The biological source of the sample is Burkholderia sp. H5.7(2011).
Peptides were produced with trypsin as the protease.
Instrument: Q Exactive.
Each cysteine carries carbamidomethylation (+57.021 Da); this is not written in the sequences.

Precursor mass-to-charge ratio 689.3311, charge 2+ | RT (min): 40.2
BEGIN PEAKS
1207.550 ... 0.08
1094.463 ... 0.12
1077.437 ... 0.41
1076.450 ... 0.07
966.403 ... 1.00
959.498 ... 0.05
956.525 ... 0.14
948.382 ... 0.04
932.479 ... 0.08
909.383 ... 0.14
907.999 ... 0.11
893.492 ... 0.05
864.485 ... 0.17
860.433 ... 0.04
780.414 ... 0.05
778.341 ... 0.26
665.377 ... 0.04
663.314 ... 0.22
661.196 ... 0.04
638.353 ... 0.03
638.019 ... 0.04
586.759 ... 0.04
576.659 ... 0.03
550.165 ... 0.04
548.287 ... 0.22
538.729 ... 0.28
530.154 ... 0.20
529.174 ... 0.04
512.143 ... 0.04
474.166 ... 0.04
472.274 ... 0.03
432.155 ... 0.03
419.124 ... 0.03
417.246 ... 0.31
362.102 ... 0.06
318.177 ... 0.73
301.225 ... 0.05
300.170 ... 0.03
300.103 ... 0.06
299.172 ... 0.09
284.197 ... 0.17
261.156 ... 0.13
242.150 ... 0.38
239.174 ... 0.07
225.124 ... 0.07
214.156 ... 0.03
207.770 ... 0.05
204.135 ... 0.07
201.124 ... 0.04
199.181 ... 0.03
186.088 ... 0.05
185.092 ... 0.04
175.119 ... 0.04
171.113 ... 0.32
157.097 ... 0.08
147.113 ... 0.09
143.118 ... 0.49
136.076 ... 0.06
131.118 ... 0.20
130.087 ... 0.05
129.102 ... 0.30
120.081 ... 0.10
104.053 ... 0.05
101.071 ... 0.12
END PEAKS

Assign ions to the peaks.
147.113  y1
204.135  y2
261.156  y3
318.177  y4
417.246  y5
548.287  y6
663.314  y7
778.341  y8
909.383  y9
966.403  y10
1094.463  y11
1207.550  y12
171.113  b2
284.197  b3
129.102  y1-H2O
130.087  y1-NH3
300.170  y4-H2O
1076.450  y11-H2O
1077.437  y11-NH3
538.729  y11-H2O++
143.118  a2
157.097  internal VG
186.088  internal QG
214.156  internal IQ-CO
242.150  internal IQ
299.172  internal IQG
362.102  internal MDD
419.124  internal GMDD
432.155  internal QGMD
101.071  imm. Q
104.053  imm. M

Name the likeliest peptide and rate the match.
  GIIQGMDDMVGGGK [near certain]